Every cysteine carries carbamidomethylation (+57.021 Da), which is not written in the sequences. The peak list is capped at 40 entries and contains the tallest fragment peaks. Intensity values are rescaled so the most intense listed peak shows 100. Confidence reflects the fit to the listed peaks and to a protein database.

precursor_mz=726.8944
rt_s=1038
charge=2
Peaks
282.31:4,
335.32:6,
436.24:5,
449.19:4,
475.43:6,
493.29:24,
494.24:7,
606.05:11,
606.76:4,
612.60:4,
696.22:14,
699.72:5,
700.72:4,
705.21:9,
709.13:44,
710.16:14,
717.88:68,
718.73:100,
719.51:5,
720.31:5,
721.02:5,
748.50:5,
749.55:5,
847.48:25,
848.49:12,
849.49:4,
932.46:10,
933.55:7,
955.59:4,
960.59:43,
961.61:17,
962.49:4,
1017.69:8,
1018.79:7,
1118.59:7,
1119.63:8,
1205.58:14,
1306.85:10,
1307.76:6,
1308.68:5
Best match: RVNQSYVIGTSTK - 99%
Elemental formula: C62H105N19O21 | Monoisotopic mass: 1451.7732 Da | Precursor error: +0.7 ppm | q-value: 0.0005 | Order taken from the database: R1-Q4, S5-Y6
What each peak is:
335.32	y3
436.24	y4
475.43	y5-H2O
493.29	y5
494.24	y5 M+1
705.21	y7
717.88	prec-H2O²⁺
718.73	prec-NH3²⁺
748.50	b6
847.48	b7
848.49	b7 M+1
932.46	a8
955.59	y9
960.59	b8
961.61	b8 M+1
1017.69	b9
1118.59	b10
1205.58	b11
1306.85	b12
1307.76	b12 M+1

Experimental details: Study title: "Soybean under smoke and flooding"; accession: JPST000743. Proteins were digested with trypsin. The measurements were made on LTQ Orbitrap. Fragment m/z values are accurate only to about 0.5.